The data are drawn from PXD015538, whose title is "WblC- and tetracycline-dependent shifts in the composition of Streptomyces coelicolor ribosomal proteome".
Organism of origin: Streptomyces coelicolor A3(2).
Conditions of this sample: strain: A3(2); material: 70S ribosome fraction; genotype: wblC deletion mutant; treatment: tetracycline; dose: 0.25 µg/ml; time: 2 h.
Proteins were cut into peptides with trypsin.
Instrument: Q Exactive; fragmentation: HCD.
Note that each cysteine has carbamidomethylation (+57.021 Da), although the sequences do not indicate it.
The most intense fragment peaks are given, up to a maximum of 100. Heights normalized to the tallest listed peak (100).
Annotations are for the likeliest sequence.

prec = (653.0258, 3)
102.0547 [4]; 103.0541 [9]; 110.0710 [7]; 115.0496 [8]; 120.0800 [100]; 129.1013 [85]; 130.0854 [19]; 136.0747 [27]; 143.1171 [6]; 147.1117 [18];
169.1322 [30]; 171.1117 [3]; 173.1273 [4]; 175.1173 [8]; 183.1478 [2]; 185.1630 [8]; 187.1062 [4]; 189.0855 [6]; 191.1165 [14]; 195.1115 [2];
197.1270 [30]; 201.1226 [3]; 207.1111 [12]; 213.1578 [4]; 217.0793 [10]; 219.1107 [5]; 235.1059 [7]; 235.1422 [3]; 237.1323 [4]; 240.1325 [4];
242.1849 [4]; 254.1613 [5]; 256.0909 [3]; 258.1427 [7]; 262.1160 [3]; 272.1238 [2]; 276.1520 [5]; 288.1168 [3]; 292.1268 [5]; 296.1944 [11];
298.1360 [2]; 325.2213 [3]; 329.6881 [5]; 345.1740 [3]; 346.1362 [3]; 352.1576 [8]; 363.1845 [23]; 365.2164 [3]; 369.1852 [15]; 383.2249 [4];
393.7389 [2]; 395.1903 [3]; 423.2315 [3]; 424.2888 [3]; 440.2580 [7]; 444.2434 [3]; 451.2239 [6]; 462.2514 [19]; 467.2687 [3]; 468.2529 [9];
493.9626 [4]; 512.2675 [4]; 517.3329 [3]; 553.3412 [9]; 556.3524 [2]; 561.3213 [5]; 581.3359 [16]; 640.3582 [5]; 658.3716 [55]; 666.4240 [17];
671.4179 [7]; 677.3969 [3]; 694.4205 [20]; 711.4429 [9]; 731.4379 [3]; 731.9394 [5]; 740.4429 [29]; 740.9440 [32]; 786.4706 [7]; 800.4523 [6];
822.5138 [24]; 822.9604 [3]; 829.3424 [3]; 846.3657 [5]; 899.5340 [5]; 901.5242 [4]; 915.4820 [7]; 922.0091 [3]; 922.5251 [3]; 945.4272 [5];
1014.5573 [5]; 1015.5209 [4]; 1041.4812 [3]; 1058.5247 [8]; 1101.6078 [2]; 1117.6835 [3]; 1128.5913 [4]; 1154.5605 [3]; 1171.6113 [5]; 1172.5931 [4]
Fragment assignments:
120.0800,imm. F
129.1013,y1-H2O
658.3716,y6
740.9440,y13²⁺ isotope
740.4429,y13²⁺
363.1845,y3
694.4205,internal PRDVLL
462.2514,y4
130.0854,y1-NH3
147.1117,y1
581.3359,internal PRDVL
369.1852,internal DPR
296.1944,internal PVV
468.2529,internal PRDV
1058.5247,b9
115.0496,b1
258.1427,y2-H2O
786.4706,y7
945.4272,b8
846.3657,b7
561.3213,y5
329.6881,y6²⁺
276.1520,y2
640.3582,y6-H2O
1171.6113,b10
731.9394,y13-NH3²⁺
899.5340,y8
383.2249,internal PVVS
512.2675,internal PVVSE
102.0547,imm. E
262.1160,b2
424.2888,internal KPVV
1041.4812,b9-NH3
345.1740,y3-H2O
829.3424,b7-NH3
922.0091,y16²⁺
731.4379,y13-H2O²⁺
325.2213,internal KPV
444.2434,y4-H2O
1154.5605,b10-NH3
393.7389,y7²⁺
556.3524,y10²⁺
Candidate: [Carbamyl]-AFTDPRDVLLKPVVSEK - fairly confident
Calculated monoisotopic mass: 1956.0680 Da
Share of listed intensity explained: 60%
Bond coverage: 13 of 16
From protein: Large ribosomal subunit protein uL23 (rplW, Q9L0D8)
Protein positions: 42-58
Taxon: Streptomyces coelicolor
Precursor neutral mass: 1956.056 Da